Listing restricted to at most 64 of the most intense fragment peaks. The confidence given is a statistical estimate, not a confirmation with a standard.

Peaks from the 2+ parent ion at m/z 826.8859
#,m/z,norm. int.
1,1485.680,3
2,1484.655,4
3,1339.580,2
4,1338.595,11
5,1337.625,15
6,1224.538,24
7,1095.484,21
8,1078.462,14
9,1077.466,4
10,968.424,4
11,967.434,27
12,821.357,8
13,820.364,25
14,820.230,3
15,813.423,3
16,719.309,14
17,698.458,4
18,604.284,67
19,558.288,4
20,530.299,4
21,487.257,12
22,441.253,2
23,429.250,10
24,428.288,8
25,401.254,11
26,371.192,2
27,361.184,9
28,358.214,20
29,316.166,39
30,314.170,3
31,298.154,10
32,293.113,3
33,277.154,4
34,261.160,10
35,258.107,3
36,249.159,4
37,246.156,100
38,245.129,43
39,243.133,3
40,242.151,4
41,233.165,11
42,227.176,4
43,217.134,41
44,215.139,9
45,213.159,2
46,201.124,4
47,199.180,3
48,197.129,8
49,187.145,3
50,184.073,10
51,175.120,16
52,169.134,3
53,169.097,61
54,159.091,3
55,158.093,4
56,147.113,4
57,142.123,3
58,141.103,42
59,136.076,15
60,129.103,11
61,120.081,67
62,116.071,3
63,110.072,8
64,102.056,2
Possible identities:
- APFLEQFTDGWDAR: 99%
PTMs: none
Chemical formula: C76H105N19O23
Monoisotopic mass: 1651.7631 Da
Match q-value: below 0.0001
Organism: Neurospora crassa
Order not shown by the fragments: A1-P2, G10-W11
Peak assignments:
ion	m/z
y2	246.156
immonium F	120.081
y5	604.284
b2	169.097
internal-PF	245.129
a2	141.103
internal-PF-28	217.134
b3	316.166
y8	967.434
y7	820.364
y10	1224.538
y9	1095.484
internal-PFL	358.214
y1	175.120
y11	1337.625
y9-17	1078.462
y6	719.309
internal-PFLE	487.257
a4	401.254
internal-FL-28	233.165
b4	429.250
internal-FL	261.160
b3-18	298.154
y3	361.184
internal-LE-28	215.139
y12	1484.655
b5	558.288
y9-18	1077.466
y1-17	158.093
a5	530.299
immonium W	159.091
internal-EQ	258.107
internal-LE	243.133
immonium E	102.056
internal-LEQ	371.192

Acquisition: Species: Neurospora crassa. Conditions of this sample: strain: FGSC 2489; genotype: wild type; medium: Vogel's salts, pre-grown on 2% sucrose; treatment: cellobiose; dose: 0.5%; time: 2 minute. Digest: trypsin. The instrument in this experiment was Q Exactive.